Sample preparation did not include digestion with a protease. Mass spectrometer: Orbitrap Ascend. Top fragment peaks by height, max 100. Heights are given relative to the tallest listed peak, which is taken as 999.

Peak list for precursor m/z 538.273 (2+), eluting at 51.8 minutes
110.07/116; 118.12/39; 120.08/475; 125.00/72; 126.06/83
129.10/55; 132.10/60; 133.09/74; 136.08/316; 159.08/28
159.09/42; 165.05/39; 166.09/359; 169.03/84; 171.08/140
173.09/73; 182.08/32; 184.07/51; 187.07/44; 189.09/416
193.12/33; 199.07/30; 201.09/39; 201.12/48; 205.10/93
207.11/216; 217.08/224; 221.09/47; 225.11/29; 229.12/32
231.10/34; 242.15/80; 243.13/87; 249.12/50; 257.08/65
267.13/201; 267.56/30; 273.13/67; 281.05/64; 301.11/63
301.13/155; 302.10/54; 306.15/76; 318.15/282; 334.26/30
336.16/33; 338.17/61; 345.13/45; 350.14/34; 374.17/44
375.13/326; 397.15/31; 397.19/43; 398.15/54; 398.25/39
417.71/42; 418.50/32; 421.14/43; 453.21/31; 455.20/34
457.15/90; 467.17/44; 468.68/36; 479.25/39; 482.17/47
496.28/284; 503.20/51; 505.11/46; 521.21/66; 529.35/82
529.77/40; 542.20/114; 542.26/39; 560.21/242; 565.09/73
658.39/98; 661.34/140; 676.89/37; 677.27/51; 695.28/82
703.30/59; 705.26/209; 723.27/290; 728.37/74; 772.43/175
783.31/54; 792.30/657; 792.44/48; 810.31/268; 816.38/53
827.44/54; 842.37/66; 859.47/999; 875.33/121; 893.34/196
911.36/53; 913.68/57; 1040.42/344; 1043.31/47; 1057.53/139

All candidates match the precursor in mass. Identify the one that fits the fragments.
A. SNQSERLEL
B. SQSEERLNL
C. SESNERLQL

The answer is SESNERLQL, option C. Matched b and y fragment ions: 1 for A, 1 for B and 8 for C.

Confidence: confident, 99%
Interpreted peaks: 132.10 (y1), 189.09 (a2), 199.07 (b2-H2O), 217.08 (b2), 242.15 (y2-H2O), 243.13 (y2-NH3), 529.35 (y4), 658.39 (y5), 703.30 (b6), 772.43 (y6), 816.38 (b7), 859.47 (y7)
Likely also present: HYDGSYSTF, 2+, precursor 538.72. Ions: 166.09 (y1), 267.13 (y2), 301.13 (b2), 560.21 (b5), 723.27 (b6), 810.31 (b7), 911.36 (b8)